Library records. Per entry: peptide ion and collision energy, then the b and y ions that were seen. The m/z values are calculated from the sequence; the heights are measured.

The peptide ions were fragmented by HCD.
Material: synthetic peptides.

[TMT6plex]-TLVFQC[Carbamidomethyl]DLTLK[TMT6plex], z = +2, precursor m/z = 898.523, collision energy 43
331.218 : 92 = b1
376.276 : 59 = y1
444.302 : 100 = b2
489.360 : 29 = y2
543.370 : 72 = b3
590.407 : 24 = y3
690.439 : 23 = b4
703.492 : 23 = y4
818.497 : 14 = b5
978.549 : 7 = y6
1093.555 : 14 = b7
1106.608 : 4 = y7
1206.639 : 2 = b8
1253.676 : 3 = y8
1307.687 : 1 = b9

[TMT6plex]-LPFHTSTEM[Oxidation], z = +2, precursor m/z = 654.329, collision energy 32
166.053 : 43 = y1
295.096 : 12 = y2
343.254 : 54 = b1
362.721 : 57 = b4^2
396.144 : 8 = y3
413.245 : 73 = b5^2
456.761 : 24 = b6^2
507.285 : 14 = b7^2
571.806 : 44 = b8^2
584.223 : 7 = y5
587.375 : 100 = b3
721.282 : 9 = y6
724.434 : 88 = b4
825.482 : 30 = b5
965.403 : 11 = y8
1013.562 : 9 = b7
1142.604 : 8 = b8

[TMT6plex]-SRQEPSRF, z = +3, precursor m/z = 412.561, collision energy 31
166.086 : 14 = y1
237.155 : 13 = b2^2
253.640 : 14 = y4^2
301.185 : 6 = b3^2
365.706 : 29 = b4^2
409.219 : 13 = y3
414.232 : 7 = b5^2
457.748 : 16 = b6^2
473.303 : 13 = b2
506.272 : 100 = y4
635.315 : 14 = y5
763.373 : 8 = y6

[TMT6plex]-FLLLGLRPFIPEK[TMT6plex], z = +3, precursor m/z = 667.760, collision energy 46
253.163 : 9 = y2^2
301.689 : 4 = y3^2
376.276 : 44 = y1
377.239 : 52 = b1
490.323 : 62 = b2
505.318 : 15 = y2
521.852 : 5 = b7^2
570.379 : 1 = b8^2
602.371 : 100 = y3
603.407 : 69 = b3
643.395 : 3 = y9^2
643.913 : 4 = b9^2
699.937 : 2 = y10^2
700.455 : 2 = b10^2
715.455 : 11 = y4
716.491 : 29 = b4
756.479 : 3 = y11^2
773.512 : 41 = b5
813.021 : 2 = y12^2
862.524 : 2 = y5
886.596 : 12 = b6
959.576 : 10 = y6
1285.783 : 2 = y9
1286.819 : 1 = b9
1398.867 : 1 = y10
1399.903 : 1 = b10

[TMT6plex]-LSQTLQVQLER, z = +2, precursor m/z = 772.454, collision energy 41
175.119 : 100 = y1
304.162 : 9 = y2
343.254 : 42 = b1
417.246 : 9 = y3
430.286 : 24 = b2
545.304 : 25 = y4
558.345 : 32 = b3
644.373 : 10 = y5
659.393 : 61 = b4
885.515 : 10 = y7
900.535 : 39 = b6
986.563 : 8 = y8
999.604 : 11 = b7
1114.621 : 5 = y9
1127.662 : 4 = b8
1201.654 : 18 = y10

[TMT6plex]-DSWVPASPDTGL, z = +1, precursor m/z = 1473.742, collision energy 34
290.171 : 3 = y3
345.197 : 12 = b1
432.229 : 31 = b2
502.251 : 21 = y5
589.283 : 8 = y6
618.308 : 100 = b3
717.377 : 82 = b4
757.373 : 16 = y8
814.430 : 5 = b5
856.441 : 2 = y9
885.467 : 12 = b6
972.499 : 10 = b7
1184.578 : 3 = b9

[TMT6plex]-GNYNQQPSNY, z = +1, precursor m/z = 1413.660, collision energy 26
287.192 : 1 = b1
401.235 : 2 = b2
480.209 : 3 = y4
564.298 : 4 = b3
608.267 : 2 = y5
678.341 : 8 = b4
806.399 : 20 = b5
934.458 : 100 = b6
1031.511 : 2 = b7
1118.543 : 7 = b8
1232.586 : 15 = b9

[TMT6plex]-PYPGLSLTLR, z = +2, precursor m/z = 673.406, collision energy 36
175.119 : 53 = y1
288.203 : 5 = y2
327.223 : 2 = b1
389.251 : 3 = y3
490.286 : 45 = b2
502.335 : 3 = y4
589.367 : 3 = y5
644.361 : 19 = b4
702.451 : 2 = y6
757.445 : 23 = b5
759.472 : 8 = y7
844.477 : 38 = b6
856.525 : 100 = y8
957.561 : 22 = b7
1019.588 : 19 = y9
1058.608 : 23 = b8

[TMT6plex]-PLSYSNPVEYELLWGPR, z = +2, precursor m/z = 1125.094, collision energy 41
175.119 : 21 = y1
272.172 : 22 = y2
327.223 : 14 = b1
329.193 : 38 = y3
440.307 : 95 = b2
515.273 : 38 = y4
527.339 : 100 = b3
628.357 : 16 = y5
690.402 : 35 = b4
741.441 : 45 = y6
777.434 : 35 = b5
870.483 : 8 = y7
891.477 : 99 = b6
988.530 : 8 = b7
1033.547 : 29 = y8
1087.599 : 11 = b8
1162.589 : 9 = y9
1216.641 : 17 = b9
1358.710 : 25 = y11
1379.704 : 3 = b10
1472.753 : 4 = y12
1508.747 : 3 = b11
1559.785 : 9 = y13
1722.849 : 4 = y14
1809.881 : 4 = y15

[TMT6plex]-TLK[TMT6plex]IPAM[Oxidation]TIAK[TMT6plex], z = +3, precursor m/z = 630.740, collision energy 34
331.218 : 8 = b1
376.276 : 20 = y1
401.284 : 47 = b3^2
447.313 : 39 = y2
457.826 : 100 = b4^2
488.789 : 5 = y7^2
506.352 : 3 = b5^2
541.871 : 36 = b6^2
560.397 : 27 = y3
615.388 : 15 = b7^2
661.445 : 22 = y4
665.912 : 12 = b8^2
722.454 : 8 = b9^2
723.960 : 2 = y9^2
757.973 : 3 = b10^2
780.502 : 2 = y10^2
801.560 : 9 = b3
808.480 : 4 = y5
879.517 : 1 = y6
914.644 : 10 = b4
976.570 : 13 = y7